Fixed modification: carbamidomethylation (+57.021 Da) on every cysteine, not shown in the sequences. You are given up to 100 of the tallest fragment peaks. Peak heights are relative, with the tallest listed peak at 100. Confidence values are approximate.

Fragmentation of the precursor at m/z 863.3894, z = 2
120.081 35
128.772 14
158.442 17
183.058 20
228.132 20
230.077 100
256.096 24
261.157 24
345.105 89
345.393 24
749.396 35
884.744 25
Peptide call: NDDFQDELNNLFNK [0.90]
Mods: none
Elemental formula: C74H108N20O28
Intensity explained: 66%
Backbone bonds with an ion: 4 of 13
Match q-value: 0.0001
Observed mass: 1724.764 Da
Ion assignments: 230.077 = b2, 345.105 = b3, 749.396 = y6, 120.081 = immonium F, 261.157 = y2

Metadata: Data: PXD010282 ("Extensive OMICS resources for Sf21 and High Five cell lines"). The study's record names Spodoptera frugiperda and Trichoplusia ni. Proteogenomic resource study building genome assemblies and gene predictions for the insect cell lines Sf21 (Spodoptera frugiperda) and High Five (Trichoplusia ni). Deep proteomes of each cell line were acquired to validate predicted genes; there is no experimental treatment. Digestion was done with trypsin. Charge deconvolution was applied to those fragments whose charge was readable.